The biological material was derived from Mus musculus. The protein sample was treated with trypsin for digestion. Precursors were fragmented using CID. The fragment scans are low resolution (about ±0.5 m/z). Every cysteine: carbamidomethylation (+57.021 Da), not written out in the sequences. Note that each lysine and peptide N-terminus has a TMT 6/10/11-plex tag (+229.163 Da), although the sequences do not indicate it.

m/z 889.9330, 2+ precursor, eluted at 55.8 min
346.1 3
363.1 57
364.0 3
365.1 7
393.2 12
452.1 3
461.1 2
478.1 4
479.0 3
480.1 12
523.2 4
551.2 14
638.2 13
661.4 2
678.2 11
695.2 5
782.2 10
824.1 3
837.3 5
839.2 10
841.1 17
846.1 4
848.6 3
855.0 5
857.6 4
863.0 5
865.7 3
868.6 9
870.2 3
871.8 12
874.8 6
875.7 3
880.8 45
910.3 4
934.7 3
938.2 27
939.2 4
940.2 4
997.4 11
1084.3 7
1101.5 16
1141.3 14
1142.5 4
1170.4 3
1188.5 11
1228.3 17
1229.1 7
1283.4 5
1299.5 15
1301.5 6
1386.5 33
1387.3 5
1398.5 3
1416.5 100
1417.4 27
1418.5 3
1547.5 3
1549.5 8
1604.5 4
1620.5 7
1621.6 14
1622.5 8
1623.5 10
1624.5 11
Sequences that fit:
1. YSASGSGVYSLDMGR: 0.99
Mods: only the fixed ones
Chemical formula: C73[13C]4H120N19[15N]O26S
Calculated mass: 1777.8508 Da
Cleavages seen: 14 of 14
Protein: SURP and G-patch domain-containing protein 2 (Sugp2, Q8CH09)
Organism: Mus musculus
Observed mass: 1777.851 Da
Interpreted peaks: 346.1 [y3-NH3] | 363.1 [y3] | 364.0 [y3 M+1] | 365.1 [a1] | 393.2 [b1] | 452.1 [a2] | 461.1 [y4-NH3] | 478.1 [y4] | 480.1 [b2] | 523.2 [a3] | 551.2 [b3] | 638.2 [b4] | 678.2 [y6] | 695.2 [b5] | 782.2 [b6] | 824.1 [y7-NH3] | 839.2 [b7] | 841.1 [y7] | 880.8 [parent-H2O^2] | 910.3 [a8] | 938.2 [b8] | 939.2 [b8 M+1] | 940.2 [y8] | 997.4 [y9] | 1084.3 [y10] | 1101.5 [b9] | 1141.3 [y11] | 1142.5 [y11 M+1] | 1170.4 [b10-H2O] | 1188.5 [b10] | 1228.3 [y12] | 1283.4 [b11-H2O] | 1299.5 [y13] | 1301.5 [b11] | 1386.5 [y14] | 1387.3 [y14 M+1] | 1398.5 [b12-H2O] | 1416.5 [b12] | 1417.4 [b12 M+1] | 1547.5 [b13] | 1604.5 [b14]